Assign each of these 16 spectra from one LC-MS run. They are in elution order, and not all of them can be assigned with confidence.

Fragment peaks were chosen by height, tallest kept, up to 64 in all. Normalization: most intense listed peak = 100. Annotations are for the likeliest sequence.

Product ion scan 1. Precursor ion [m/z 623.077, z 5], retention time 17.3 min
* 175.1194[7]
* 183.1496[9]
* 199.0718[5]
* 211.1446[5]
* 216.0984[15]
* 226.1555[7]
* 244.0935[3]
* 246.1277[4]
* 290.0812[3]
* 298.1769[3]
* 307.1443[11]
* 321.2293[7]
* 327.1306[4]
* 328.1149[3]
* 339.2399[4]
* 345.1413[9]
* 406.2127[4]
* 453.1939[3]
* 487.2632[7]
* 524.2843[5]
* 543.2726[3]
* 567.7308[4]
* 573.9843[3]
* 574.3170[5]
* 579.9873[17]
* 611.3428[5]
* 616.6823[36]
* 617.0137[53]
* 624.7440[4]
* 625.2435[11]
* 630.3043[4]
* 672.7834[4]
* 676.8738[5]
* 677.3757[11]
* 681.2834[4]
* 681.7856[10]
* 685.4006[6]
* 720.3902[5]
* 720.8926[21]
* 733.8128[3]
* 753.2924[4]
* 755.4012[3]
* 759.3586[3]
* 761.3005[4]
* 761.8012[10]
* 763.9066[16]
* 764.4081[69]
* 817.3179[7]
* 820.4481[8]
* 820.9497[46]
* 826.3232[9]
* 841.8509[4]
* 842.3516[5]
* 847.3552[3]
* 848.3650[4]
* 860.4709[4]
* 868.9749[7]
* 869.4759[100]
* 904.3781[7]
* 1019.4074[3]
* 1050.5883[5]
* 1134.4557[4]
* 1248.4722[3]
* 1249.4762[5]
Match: no confident match
Neutral mass: 3110.349 Da

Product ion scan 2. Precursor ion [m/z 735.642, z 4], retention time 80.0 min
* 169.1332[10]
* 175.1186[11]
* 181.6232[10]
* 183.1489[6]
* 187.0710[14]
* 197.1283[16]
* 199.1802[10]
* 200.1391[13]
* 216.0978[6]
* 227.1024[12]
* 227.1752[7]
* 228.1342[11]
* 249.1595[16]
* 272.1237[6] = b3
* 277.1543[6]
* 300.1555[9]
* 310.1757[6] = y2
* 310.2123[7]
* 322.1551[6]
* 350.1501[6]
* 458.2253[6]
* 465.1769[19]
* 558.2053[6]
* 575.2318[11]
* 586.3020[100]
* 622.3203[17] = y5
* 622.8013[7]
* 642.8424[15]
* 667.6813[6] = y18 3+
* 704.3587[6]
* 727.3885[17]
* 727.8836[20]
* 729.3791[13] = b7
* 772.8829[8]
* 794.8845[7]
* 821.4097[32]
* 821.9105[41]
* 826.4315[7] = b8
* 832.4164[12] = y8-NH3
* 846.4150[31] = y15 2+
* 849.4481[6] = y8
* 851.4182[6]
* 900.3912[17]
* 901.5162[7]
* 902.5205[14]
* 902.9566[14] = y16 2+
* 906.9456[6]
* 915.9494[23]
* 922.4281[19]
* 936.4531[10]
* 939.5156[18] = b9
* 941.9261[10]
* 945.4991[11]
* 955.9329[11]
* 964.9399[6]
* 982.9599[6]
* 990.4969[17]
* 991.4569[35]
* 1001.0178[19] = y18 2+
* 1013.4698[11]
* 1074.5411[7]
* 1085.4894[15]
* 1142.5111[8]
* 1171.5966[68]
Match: GVDVTKEPIPVLPTVHYNMGGIPTNYK
ID confidence: high, 90%
Share of listed intensity explained: 17%
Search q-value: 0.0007
Neutral mass: 2938.539 Da

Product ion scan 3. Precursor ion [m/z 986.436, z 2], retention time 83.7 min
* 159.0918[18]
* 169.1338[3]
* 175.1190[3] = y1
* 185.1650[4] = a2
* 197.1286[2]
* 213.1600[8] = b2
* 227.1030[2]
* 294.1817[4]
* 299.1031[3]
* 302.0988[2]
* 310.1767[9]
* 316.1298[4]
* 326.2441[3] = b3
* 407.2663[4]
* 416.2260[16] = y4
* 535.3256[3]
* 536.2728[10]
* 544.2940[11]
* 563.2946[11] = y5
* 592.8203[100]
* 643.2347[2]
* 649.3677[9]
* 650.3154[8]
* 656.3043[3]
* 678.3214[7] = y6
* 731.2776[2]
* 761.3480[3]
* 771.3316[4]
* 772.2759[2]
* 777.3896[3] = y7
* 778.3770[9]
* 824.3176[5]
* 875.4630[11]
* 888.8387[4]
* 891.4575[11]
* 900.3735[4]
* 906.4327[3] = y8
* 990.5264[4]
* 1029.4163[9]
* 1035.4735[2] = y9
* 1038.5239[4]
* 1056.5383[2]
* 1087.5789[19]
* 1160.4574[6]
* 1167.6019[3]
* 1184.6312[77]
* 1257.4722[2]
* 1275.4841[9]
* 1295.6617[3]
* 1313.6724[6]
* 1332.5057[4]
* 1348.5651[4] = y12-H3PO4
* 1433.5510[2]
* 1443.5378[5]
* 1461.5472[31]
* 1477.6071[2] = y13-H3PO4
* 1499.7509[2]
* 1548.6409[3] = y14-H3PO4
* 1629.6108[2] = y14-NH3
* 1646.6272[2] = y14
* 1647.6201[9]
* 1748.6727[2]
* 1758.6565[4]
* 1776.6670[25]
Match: VLLAEDS[+79.9663]EEEVDFPSGR
ID confidence: high, 85%
Not ruled out: other (very low, 15%)
Share of listed intensity explained: 13%
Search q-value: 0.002
Neutral mass: 1970.857 Da

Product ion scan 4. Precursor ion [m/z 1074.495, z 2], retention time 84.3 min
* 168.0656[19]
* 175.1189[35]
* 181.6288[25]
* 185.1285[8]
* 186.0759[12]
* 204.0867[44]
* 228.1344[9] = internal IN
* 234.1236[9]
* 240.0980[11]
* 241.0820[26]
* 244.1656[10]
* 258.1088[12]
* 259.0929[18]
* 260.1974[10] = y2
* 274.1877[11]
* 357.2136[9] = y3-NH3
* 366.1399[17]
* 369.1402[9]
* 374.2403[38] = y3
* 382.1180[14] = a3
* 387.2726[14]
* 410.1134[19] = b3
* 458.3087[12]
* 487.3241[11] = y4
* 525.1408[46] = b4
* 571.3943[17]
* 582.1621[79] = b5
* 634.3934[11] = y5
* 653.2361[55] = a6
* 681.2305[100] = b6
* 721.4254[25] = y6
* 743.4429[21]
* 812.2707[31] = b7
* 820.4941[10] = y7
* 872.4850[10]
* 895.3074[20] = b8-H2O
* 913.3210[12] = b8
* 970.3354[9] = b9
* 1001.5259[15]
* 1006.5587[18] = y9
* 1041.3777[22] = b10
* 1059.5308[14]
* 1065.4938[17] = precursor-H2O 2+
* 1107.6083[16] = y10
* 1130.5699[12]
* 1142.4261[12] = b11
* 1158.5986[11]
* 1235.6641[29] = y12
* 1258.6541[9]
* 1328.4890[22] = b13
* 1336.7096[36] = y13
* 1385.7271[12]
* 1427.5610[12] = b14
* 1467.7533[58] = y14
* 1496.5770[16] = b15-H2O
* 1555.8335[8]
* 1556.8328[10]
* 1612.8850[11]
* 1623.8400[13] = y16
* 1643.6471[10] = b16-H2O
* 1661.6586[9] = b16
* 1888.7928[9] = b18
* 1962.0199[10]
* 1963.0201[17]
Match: C[+39.9949]EHDGVMTGATGEVSFINIK
ID confidence: moderate, 70%
Not ruled out: other (very low, 30%)
Neutral mass: 2146.975 Da

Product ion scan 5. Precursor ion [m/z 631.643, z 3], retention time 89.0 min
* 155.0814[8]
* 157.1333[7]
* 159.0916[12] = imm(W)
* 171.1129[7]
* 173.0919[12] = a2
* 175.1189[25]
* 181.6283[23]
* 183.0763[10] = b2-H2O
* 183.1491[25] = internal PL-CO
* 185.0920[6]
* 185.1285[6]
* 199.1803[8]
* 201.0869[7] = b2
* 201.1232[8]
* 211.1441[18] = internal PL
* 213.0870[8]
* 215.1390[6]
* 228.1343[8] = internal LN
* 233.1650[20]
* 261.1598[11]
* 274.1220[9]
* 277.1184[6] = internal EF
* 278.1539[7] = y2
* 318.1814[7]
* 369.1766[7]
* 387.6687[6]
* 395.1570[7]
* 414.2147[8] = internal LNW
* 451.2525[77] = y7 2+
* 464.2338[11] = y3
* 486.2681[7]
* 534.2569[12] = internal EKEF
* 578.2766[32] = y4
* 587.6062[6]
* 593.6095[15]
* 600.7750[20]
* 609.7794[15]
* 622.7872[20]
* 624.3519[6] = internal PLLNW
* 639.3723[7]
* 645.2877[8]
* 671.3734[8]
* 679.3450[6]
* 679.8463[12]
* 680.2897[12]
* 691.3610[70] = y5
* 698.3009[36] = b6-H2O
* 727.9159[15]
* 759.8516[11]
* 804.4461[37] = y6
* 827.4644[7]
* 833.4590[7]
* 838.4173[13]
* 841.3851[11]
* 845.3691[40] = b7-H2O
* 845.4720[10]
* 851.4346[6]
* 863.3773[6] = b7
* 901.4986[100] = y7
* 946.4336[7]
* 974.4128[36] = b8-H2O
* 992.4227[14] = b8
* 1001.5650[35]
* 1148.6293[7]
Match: EAT[+27.9949]EKEFEPLLNWMK
ID confidence: high, 85%
Not ruled out: other (very low, 15%)
Share of listed intensity explained: 57%
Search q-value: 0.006
Neutral mass: 1891.907 Da

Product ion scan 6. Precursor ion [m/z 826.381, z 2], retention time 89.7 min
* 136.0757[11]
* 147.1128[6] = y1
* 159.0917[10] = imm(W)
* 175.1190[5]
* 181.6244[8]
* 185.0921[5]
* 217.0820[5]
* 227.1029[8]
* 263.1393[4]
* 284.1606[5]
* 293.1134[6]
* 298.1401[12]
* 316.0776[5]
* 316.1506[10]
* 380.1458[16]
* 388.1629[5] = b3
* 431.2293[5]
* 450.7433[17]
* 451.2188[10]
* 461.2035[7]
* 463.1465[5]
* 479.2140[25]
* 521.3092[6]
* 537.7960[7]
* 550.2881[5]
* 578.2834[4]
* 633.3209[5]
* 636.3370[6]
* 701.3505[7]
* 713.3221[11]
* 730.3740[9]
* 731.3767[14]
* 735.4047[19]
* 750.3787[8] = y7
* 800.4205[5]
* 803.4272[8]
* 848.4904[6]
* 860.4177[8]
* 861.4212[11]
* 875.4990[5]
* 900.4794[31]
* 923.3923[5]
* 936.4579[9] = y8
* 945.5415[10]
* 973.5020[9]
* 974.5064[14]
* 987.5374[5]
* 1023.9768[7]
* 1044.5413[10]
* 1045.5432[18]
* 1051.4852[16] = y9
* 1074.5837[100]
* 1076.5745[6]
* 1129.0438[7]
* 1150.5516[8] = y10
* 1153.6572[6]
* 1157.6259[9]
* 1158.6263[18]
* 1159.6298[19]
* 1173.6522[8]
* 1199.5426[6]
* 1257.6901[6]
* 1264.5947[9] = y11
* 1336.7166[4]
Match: NSWNVDWGDNGLFK
ID confidence: high, 90%
Share of listed intensity explained: 10%
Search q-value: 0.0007
Neutral mass: 1650.747 Da

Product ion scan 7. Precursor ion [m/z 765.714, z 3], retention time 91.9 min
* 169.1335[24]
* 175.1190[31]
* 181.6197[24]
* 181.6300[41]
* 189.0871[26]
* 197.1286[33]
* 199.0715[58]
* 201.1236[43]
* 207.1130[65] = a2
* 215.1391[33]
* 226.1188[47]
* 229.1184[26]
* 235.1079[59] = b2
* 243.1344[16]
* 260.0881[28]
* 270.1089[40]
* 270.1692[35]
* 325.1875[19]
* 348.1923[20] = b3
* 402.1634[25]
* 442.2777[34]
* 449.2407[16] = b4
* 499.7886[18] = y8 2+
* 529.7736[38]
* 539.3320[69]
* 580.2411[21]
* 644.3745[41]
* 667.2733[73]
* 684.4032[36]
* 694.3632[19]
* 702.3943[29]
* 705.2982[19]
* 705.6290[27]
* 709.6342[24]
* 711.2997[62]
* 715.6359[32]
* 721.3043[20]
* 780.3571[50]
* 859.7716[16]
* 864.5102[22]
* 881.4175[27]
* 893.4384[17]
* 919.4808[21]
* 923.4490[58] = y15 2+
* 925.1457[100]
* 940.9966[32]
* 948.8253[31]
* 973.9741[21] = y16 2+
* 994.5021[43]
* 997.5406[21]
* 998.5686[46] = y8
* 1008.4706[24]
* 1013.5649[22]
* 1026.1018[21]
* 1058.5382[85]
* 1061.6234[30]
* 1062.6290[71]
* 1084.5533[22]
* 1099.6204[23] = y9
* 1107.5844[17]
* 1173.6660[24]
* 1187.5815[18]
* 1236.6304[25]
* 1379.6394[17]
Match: SFLTPC[+57.0215]C[+57.0215]SLETPLDLHLYK picked at isotope +1
ID confidence: high, 85%
Not ruled out: other (very low, 15%)
Share of listed intensity explained: 15%
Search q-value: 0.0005
Neutral mass: 2294.120 Da (M+1 peak)

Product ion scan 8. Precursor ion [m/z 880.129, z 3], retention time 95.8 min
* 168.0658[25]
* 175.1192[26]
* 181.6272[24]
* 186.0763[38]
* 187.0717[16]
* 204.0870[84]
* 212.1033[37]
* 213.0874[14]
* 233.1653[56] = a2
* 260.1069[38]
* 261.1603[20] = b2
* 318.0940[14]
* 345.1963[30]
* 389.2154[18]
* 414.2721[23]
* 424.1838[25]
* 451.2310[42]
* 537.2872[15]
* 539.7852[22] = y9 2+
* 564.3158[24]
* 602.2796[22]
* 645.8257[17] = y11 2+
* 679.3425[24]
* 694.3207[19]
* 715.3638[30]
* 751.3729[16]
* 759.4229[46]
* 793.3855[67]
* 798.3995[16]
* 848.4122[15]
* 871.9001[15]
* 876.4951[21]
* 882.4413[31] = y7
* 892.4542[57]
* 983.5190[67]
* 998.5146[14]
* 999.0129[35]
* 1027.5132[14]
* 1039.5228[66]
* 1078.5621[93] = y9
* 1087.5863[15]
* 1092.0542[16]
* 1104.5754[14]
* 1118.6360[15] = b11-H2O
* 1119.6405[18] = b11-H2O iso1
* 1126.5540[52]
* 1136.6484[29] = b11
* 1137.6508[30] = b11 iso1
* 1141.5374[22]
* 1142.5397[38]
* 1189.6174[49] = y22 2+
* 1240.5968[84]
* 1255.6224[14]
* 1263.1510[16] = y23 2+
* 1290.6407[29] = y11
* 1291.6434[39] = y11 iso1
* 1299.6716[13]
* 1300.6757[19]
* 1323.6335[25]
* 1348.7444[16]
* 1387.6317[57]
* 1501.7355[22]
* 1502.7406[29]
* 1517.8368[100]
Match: IFGPTIVAHTVPN[+0.9840]PDPVTMFQDIK
ID confidence: low, 55%
Not ruled out: IFGPTIVAHTVPNPDPVTMFQDIK picked at isotope +1 (very low, 20%); other (very low, 25%)
A deamidated peptide is hard to tell from a heavier isotope of the unmodified one.
Neutral mass: 2637.365 Da

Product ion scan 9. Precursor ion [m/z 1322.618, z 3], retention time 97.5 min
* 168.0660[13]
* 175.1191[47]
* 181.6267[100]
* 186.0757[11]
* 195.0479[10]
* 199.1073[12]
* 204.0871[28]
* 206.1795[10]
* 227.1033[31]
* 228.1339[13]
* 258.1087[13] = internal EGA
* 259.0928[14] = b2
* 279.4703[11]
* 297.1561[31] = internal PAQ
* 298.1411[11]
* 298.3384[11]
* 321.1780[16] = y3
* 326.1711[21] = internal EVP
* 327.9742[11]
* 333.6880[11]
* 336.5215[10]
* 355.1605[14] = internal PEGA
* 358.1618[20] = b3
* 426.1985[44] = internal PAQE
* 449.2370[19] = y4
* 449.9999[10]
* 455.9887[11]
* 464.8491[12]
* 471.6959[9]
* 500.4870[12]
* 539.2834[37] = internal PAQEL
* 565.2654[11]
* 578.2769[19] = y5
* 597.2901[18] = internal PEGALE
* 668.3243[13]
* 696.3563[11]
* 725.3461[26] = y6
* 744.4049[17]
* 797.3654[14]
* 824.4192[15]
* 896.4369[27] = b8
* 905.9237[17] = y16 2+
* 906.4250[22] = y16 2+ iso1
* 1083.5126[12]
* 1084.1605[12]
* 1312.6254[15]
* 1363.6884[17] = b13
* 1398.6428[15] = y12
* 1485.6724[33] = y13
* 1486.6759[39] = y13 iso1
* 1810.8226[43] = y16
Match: EEVPAQELPEGALEVQMSSEPEVSSTQEDLFEQSSK picked at isotope +2
ID confidence: high, 90%
Share of listed intensity explained: 50%
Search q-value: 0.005
Neutral mass: 3964.832 Da (M+2 peak)

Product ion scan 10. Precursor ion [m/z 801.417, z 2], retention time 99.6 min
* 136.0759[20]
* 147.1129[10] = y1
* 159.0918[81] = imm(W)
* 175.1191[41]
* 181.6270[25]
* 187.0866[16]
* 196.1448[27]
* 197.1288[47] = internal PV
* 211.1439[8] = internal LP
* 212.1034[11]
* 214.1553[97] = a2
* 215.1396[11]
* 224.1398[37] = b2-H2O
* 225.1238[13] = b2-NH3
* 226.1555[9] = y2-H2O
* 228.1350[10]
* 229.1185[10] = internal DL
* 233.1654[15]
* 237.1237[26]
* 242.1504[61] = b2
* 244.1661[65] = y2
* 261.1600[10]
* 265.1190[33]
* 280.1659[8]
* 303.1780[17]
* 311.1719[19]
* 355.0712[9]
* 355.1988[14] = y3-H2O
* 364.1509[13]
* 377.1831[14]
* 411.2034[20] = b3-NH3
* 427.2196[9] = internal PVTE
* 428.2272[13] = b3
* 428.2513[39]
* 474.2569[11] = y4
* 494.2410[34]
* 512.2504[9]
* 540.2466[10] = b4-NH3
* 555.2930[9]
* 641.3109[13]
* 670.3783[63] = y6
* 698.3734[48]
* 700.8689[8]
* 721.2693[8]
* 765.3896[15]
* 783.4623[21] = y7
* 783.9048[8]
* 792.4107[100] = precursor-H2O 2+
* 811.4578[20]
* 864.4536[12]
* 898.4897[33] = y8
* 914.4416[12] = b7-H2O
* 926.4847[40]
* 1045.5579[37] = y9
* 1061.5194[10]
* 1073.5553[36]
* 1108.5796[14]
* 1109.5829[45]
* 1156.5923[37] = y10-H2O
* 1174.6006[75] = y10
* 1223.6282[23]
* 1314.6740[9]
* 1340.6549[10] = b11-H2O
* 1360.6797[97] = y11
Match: QLWT[+27.9949]FDLPVTEPK
ID confidence: moderate, 80%
Not ruled out: other (very low, 20%)
Neutral mass: 1600.819 Da

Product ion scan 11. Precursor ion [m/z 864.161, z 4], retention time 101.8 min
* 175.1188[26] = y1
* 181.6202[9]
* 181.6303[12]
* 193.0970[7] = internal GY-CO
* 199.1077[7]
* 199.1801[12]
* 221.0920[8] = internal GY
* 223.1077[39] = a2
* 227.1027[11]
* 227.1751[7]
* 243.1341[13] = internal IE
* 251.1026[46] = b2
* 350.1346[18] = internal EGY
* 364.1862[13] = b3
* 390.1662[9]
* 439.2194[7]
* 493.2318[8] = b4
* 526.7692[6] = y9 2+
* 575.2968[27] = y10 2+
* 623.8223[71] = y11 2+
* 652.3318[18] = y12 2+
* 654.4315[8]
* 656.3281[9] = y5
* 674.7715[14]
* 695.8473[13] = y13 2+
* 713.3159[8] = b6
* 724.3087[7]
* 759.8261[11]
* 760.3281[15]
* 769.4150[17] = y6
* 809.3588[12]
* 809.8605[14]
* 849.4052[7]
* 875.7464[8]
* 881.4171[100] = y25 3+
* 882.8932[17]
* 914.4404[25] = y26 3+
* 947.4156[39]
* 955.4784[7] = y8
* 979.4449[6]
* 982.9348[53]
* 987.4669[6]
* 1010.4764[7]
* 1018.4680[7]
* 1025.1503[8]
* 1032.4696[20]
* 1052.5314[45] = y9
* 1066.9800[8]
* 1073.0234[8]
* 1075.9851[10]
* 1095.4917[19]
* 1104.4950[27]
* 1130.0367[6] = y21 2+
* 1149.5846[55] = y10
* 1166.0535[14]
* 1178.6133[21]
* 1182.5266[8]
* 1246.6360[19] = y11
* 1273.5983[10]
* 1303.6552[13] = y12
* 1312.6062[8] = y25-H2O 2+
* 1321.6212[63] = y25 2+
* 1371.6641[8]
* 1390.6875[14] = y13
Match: SYIEGYVPSQADVAVFEAVSGPPPADLC[+57.0215]HALR with a calcium ion in place of two protons (+37.947 Da); the site is not settled
ID confidence: low, 40%
Not ruled out: other (low, 60%)
Neutral mass: 3452.615 Da

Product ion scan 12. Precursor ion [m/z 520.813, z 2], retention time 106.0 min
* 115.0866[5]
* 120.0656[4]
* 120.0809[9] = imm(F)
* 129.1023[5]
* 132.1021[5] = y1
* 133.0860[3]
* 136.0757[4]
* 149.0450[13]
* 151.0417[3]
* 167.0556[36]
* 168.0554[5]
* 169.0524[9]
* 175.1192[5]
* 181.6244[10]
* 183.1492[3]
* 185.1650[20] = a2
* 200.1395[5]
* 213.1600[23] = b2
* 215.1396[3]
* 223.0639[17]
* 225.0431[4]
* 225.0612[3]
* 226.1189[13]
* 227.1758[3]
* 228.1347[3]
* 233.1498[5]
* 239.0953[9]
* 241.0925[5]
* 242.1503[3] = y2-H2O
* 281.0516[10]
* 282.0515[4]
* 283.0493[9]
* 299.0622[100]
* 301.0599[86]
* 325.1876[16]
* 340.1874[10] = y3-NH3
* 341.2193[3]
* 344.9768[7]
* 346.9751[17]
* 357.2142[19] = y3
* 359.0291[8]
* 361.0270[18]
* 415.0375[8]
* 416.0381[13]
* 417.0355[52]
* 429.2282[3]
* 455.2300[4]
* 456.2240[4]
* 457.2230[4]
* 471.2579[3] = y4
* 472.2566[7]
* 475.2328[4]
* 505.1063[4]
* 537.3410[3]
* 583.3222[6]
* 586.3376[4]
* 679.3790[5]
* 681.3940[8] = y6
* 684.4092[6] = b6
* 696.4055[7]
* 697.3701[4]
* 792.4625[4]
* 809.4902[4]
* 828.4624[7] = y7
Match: VLFPLNPQL
ID confidence: moderate, 80%
Not ruled out: other (very low, 20%)
Neutral mass: 1039.611 Da

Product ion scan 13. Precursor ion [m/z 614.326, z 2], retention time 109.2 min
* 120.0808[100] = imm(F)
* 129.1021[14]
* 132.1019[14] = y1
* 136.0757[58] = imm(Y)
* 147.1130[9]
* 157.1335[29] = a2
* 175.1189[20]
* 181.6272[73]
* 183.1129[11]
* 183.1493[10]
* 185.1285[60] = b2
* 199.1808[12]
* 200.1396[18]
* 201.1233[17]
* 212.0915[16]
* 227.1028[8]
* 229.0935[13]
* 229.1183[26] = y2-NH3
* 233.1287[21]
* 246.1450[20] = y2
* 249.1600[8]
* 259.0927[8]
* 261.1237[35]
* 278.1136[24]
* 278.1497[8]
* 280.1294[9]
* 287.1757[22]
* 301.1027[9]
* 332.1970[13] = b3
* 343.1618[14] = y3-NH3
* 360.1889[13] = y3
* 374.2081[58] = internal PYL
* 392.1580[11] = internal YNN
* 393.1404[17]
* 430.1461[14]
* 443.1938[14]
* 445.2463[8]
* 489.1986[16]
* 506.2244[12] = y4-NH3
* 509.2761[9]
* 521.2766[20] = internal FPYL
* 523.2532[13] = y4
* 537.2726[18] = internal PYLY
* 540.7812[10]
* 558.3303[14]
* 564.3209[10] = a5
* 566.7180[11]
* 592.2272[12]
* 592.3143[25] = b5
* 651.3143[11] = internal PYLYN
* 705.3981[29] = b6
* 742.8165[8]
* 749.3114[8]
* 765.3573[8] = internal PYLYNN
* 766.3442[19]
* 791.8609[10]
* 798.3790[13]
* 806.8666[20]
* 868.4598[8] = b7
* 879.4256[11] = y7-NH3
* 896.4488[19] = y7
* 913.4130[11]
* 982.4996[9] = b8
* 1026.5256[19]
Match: IAFPYLYNNL
ID confidence: very high, 99%
Share of listed intensity explained: 51%
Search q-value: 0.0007
Neutral mass: 1226.637 Da

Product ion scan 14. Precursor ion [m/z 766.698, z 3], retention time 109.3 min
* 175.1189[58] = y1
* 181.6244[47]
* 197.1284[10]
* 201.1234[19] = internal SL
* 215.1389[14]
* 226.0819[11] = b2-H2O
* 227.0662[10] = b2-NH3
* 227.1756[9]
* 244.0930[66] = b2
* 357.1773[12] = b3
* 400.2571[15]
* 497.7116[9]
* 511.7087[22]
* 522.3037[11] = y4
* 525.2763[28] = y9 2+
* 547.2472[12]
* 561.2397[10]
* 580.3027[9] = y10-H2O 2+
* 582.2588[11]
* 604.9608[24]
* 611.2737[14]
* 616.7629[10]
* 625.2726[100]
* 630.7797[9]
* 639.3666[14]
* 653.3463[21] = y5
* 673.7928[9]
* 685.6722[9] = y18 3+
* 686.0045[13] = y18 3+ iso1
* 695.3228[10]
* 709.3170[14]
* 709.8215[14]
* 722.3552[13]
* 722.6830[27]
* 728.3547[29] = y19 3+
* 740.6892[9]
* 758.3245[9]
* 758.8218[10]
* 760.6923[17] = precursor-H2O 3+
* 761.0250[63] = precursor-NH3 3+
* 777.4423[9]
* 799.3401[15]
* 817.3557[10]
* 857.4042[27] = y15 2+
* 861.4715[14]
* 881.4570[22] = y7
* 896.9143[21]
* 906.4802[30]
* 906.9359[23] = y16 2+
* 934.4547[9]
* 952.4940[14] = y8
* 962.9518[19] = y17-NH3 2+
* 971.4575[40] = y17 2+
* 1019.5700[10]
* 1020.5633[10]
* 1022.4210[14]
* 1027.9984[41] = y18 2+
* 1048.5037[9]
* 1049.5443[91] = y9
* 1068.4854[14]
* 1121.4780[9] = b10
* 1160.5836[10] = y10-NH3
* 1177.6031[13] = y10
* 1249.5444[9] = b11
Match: DQLEVAQEAVQPADIMFSLR plus a calcium ion in place of two protons (+37.947 Da), site not determined
ID confidence: high, 90%
Neutral mass: 2297.072 Da

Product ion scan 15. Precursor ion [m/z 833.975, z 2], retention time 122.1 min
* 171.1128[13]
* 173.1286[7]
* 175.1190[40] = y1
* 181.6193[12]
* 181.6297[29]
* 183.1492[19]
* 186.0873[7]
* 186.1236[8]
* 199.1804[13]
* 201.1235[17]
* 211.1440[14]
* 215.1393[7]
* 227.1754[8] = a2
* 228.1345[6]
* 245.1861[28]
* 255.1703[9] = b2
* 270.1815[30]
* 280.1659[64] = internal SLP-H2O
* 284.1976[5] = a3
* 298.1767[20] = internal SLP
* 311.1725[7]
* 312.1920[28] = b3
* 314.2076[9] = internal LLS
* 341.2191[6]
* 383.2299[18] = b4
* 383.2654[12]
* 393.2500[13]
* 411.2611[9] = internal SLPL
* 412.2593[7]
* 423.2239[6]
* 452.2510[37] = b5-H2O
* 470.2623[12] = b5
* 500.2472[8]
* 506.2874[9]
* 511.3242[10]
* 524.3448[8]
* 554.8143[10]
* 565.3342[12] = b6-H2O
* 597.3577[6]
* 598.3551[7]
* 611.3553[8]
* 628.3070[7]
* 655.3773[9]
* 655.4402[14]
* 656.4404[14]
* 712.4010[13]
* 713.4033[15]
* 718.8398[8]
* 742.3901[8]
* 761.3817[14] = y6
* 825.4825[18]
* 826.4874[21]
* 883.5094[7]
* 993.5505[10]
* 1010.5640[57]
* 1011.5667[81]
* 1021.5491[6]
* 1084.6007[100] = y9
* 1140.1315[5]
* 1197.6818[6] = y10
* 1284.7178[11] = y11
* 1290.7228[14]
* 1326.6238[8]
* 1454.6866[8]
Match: [+27.9949]-LLGASLPLLSEEQLR
ID confidence: high, 85%
Not ruled out: other (very low, 15%)
Share of listed intensity explained: 38%
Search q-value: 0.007
Neutral mass: 1665.935 Da

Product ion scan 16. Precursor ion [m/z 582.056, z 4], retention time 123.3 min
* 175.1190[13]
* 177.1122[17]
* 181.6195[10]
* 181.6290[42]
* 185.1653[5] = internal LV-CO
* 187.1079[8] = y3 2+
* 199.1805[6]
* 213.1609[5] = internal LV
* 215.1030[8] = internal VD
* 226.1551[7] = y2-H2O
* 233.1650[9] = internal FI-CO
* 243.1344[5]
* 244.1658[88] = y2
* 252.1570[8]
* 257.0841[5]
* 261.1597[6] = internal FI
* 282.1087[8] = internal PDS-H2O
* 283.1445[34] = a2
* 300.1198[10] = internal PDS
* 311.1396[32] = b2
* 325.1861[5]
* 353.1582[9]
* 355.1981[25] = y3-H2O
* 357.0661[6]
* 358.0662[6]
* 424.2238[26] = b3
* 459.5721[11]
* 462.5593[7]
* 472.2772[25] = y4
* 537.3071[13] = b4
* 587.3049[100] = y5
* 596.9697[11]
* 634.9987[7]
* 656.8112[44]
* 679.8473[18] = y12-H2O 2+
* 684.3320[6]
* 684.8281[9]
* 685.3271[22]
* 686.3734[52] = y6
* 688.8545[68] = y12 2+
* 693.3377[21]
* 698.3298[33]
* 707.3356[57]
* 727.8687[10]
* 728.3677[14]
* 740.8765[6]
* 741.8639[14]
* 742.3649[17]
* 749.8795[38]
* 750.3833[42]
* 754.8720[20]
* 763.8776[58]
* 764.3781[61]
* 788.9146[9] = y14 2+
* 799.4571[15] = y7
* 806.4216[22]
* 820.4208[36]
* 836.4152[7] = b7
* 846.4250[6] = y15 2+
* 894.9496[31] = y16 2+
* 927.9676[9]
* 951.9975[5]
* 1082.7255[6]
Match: YFILPDSLPLDTLLVDVEPK + a calcium ion in place of two protons (+37.947 Da) (site open)
ID confidence: high, 90%
Neutral mass: 2324.195 Da

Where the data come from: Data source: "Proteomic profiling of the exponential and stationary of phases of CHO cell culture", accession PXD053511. Source species: Cricetulus griseus. Experimental condition: strain: CHO-K1GS (non-antibody producing); material: cell pellet; medium: CD FortiCHO with 4 mM L-glutamine; treatment: cycloheximide before harvest; dose: 100 µg/ml for 5 min; time: 96 h (exponential phase). Peptides were produced with trypsin as the protease. Measured on Orbitrap Eclipse (HCD).